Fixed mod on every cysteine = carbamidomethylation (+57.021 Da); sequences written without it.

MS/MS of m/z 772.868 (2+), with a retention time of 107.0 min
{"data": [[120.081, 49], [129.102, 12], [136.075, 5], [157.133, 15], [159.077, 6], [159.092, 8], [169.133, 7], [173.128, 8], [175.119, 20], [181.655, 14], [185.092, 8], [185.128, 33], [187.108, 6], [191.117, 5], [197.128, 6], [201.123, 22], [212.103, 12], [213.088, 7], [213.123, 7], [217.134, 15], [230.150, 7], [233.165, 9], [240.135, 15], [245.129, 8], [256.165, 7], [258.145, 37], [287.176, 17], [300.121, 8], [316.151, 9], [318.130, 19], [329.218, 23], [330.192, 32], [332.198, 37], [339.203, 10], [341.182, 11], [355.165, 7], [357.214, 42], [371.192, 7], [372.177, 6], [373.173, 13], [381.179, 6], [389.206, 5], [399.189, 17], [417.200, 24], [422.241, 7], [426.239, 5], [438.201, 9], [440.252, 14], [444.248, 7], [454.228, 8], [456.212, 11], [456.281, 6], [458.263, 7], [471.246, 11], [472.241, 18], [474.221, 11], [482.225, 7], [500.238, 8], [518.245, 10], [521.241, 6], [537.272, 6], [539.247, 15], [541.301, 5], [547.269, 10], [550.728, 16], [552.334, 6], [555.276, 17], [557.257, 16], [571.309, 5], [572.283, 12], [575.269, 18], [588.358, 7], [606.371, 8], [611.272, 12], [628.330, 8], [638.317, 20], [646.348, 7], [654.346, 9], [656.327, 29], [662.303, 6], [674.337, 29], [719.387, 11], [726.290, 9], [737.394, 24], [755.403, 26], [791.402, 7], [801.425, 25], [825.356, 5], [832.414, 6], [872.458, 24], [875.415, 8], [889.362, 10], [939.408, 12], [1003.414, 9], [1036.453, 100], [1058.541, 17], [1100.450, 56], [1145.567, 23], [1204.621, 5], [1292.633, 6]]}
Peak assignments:
120.081: F immonium
136.075: Y immonium
157.133: a2
175.119: y1
185.128: b2
332.198: b3
547.269: y5-64
550.728: y9^2
726.290: y6
801.425: b7-18
825.356: y7-64
889.362: y7
1036.453: y9-64
1100.450: y9
Candidate: IAFLPNYDMSM(+15.99)AR, 50% / IAFLPNYDM(+15.99)SMAR, 45%
Localization is not certain.
Protein match: Glycogen phosphorylase (glgP, P9WMW1)
Protein positions: 580-592
Organism: Mycobacterium tuberculosis

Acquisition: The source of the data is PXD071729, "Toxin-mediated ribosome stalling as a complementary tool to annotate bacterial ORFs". organism=Mycobacterium tuberculosis H37Rv. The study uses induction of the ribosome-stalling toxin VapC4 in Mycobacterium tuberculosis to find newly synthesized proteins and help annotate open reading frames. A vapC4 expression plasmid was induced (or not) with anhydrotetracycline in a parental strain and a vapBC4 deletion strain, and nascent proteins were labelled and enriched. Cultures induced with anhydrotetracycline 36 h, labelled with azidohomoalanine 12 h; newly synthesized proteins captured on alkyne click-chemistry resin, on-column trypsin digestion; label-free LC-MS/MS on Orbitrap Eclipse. Peptides were generated by digestion with trypsin. Data were collected on Orbitrap Eclipse.